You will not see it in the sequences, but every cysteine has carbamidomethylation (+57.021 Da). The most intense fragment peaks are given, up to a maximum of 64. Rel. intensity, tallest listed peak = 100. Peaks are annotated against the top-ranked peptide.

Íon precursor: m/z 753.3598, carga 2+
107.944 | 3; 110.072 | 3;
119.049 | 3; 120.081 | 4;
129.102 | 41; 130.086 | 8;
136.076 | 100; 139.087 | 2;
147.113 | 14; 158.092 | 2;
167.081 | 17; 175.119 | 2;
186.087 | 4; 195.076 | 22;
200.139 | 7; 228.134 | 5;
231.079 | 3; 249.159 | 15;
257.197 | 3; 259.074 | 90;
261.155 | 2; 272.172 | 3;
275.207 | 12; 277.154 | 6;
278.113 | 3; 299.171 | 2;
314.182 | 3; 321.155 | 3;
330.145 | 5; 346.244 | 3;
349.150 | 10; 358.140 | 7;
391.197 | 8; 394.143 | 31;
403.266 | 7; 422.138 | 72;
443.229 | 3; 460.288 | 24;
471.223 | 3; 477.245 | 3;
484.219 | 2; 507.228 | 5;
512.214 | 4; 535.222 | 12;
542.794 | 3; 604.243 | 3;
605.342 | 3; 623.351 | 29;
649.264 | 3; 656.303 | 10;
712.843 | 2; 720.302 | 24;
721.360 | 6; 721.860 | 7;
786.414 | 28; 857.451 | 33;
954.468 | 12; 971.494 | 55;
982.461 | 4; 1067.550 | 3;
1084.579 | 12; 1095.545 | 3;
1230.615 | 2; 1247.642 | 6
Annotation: 136.076 = Y immonium, 259.074 = b(2), 422.138 = b(3), 971.494 = y(9), 129.102 = y(1)-H2O, 857.451 = y(8), 394.143 = a(3), 623.351 = y(6), 786.414 = y(7), 720.302 = b(6), 460.288 = y(5), 195.076 = b(2)-CH4SO, 249.159 = internal YL-CO, 147.113 = y(1), 275.207 = y(2), 1084.579 = y(10), 535.222 = b(4), 954.468 = y(9)-NH3, 349.150 = internal NAY, 656.303 = b(6)-CH4SO, 130.086 = y(1)-NH3, 391.197 = internal YLN, 200.139 = internal AK, 721.860 = p-CH4SO^2 isotope, 358.140 = b(3)-CH4SO, 403.266 = y(4), 721.360 = p-CH4SO^2, 277.154 = internal YL, 1247.642 = y(11), 228.134 = internal LN, 507.228 = a(4), 186.087 = internal NA, 512.214 = internal NAYY, 649.264 = b(5), 278.113 = internal YGG, 346.244 = y(3), 314.182 = internal GGAK, 542.794 = y(10)^2, 471.223 = b(4)-CH4SO, 1067.550 = y(10)-NH3, 231.079 = a(2), 257.197 = y(2)-H2O, 158.092 = internal NA-CO, 299.171 = internal LNA, 1230.615 = y(11)-NH3
Suggested sequence: [Gln->pyro-Glu]-QM[Oxidation]YLNAYYGGAKK
Confidence: 0.99
Other contenders: none found
Mods: cyclisation to pyroglutamate on the N-terminus and oxidation on M2 | Formula: C69H100N16O20S | Calculated monoisotopic mass: 1504.7021 Da | Intensity explained: 91% | Cleavages seen: 11 of 12 | Organism: Acetivibrio thermocellus

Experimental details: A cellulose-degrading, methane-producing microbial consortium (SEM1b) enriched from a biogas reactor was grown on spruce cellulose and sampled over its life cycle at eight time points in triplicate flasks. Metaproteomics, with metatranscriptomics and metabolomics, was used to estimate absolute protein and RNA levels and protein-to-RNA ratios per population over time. Sample details: organism: SEM1b microbial consortium (Ruminiclostridium thermocellum, Coprothermobacter proteolyticus, Methanothermobacter thermautotrophicus and others); material: cells from culture; medium: spruce cellulose medium; time: 23 h. Digestion: trypsin. MS/MS on Q Exactive, fragmentation by HCD.